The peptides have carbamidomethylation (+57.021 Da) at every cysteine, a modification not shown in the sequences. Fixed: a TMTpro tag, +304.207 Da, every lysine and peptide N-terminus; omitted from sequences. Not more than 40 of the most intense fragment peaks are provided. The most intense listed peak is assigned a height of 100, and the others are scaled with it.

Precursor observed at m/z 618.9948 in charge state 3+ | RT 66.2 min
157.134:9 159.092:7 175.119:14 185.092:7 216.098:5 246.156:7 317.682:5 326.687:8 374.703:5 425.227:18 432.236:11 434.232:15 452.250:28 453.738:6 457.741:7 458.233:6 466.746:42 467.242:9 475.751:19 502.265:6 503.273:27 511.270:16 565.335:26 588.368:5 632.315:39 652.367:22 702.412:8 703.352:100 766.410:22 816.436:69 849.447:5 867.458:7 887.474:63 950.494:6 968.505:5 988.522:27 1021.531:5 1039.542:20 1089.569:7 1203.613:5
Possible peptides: {"M[Oxidation]LSNTTAIAEAWAR": "almost certain"}
Mods: oxidation on M1 | Chemical formula: C74[13C]7H132N20[15N]2O25S | Calculated mass: 1853.9630 Da | Precursor error: -0.2 ppm | Share of listed intensity explained: 75% | Bond coverage: 13 of 13 | Observed mass: 1853.963 Da | Peptide ends: one end was not made by the enzyme | Residues whose order the peaks leave open: none
Ion assignments: y1+ = 175.119; y2+ = 246.156; y3+ = 432.236; y4+ = 503.273; y5+ = 632.315; y6+ = 703.352; y7+ = 816.436; y8+ = 887.474; y9+ = 988.522; y10+ = 1089.569; y11+ = 1203.613; b1+ = 452.250; b2+ = 565.335; b3+ = 652.367; b4+ = 766.410; b5+ = 867.458; b6+ = 968.505; b7+ = 1039.542; b3-CH4SO+ = 588.368; b4-CH4SO+ = 702.412; b5-H2O+ = 849.447; b6-H2O+ = 950.494; b7-H2O+ = 1021.531; int NT = 216.098; Imm-W = 159.092

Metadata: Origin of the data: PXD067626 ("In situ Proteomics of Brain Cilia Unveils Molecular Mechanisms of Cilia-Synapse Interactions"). Organism(s): Mus musculus. Recorded for this sample: extract: streptavidin-enriched biotinylated proteins; fraction: fraction 9. Proteins were subjected to digestion with trypsin. Acquired with HCD fragmentation.